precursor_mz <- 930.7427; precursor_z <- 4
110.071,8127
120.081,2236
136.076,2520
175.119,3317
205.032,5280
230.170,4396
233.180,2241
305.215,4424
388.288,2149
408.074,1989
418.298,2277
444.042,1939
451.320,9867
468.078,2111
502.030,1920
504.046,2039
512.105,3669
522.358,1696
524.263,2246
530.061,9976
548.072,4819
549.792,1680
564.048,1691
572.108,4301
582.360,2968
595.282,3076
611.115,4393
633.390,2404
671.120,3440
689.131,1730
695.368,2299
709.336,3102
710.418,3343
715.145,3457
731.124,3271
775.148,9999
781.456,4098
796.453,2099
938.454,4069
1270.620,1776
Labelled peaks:
| m/z | ion |
|---|---|
| 451.320 | y1 |
| 582.360 | y2 |
| 710.418 | y4 |
| 781.456 | y5 |
| 695.368 | b3 |
| 938.454 | b5 |
| 595.282 | b7 2+ |
| 709.336 | b9 2+ |
| 633.390 | AEK[TMTpro] internal |
| 796.453 | K[TMTpro]DFT internal |
| 110.071 | Imm-H |
| 120.081 | Imm-F |
| 305.215 | tag ion |
Peptide call: [TMTpro]-QFDQDHNLDLAEK[TMTpro]DFTVNTVAGAMK[TMTpro], probability 90%
Chemical formula: C145[13C]21H262N36[15N]6O51S
Calculated monoisotopic mass: 3718.9446 Da
Precursor error: -0.8 ppm
Intensity explained: 37%
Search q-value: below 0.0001
Protein match: Rho GTPase-activating protein 35 (ARHGAP35, Q9NRY4)
Protein positions: 1298-1322
Organism: Homo sapiens
Measured neutral mass: 3718.942 Da
Order taken from the database: Q1-D3, Q4-D5, H6-N7, L8-D9, L10-V20, G22-A23

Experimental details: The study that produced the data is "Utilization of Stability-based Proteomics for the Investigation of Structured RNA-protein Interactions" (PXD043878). Organism: Homo sapiens. Recorded for this sample: strain: LNCaP; material: nuclear lysate. Protease used: trypsin. Spectra from Orbitrap Exploris 480, fragmentation method HCD.